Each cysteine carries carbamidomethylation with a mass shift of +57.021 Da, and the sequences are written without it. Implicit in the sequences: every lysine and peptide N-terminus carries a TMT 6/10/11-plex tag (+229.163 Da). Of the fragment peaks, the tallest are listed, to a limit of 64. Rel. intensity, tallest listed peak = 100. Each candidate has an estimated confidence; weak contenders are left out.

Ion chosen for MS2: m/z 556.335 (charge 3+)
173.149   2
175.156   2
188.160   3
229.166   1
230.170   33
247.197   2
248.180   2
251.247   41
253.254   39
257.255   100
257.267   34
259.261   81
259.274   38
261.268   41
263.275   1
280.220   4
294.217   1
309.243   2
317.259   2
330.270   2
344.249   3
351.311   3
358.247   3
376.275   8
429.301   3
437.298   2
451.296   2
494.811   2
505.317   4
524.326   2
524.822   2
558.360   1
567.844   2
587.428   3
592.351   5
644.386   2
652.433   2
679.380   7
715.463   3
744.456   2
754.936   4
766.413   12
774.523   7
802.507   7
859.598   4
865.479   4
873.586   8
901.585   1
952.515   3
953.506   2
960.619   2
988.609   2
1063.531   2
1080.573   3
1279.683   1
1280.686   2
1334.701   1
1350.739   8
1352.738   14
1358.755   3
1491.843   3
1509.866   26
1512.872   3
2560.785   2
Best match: KQSVSSSEK
How sure: 0.90
Theoretical neutral mass: 1665.9870 Da | Matched intensity: 18% | Backbone bonds with an ion: 8 of 8 | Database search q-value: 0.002 | Protein's organism: Mytilus galloprovincialis | Neutral mass: 1665.983 Da | Order not fixed by the main ion series: none
Fragment assignments:
230.170,tag ion
294.217,b1++
358.247,b2++
376.275,y1
451.296,b4++
494.811,b5++
505.317,y2
587.428,b1
592.351,y3
679.380,y4
766.413,y5
774.523,a3
865.479,y6
873.586,a4
901.585,b4
952.515,y7
960.619,a5
988.609,b5
1080.573,y8

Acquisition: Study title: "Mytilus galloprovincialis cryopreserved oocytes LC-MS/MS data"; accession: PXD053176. Sample: Mytilus galloprovincialis. Sample conditions: material: oocytes; multiplexed conditions: seawater control, DMSO 1.5 M, ethylene glycol 1.5 M, each cryoprotectant with flash freezing or monitored slow freezing; fraction: 5. Proteolysis: trypsin. The spectra were recorded on LTQ Orbitrap Elite.